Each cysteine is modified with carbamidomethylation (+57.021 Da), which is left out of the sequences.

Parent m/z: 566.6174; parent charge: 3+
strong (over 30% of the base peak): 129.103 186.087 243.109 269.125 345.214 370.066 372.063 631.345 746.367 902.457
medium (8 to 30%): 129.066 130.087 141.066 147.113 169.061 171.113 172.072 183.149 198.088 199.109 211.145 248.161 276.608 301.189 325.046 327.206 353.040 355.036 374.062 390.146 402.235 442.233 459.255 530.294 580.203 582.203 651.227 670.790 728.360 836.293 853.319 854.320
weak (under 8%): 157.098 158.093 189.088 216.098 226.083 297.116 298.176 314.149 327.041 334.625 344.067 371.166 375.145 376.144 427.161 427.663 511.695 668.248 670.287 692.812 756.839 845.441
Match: unidentified
Observed mass: 1696.830 Da

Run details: Taxonomy: Homo sapiens. The sample: strain: A375; material: cell lysate; genotype: empty vector; extract: anti-Flag immunoprecipitation. Protease for the digest: trypsin. The peptide ions were fragmented by HCD; the mass spectrometer was LTQ Orbitrap.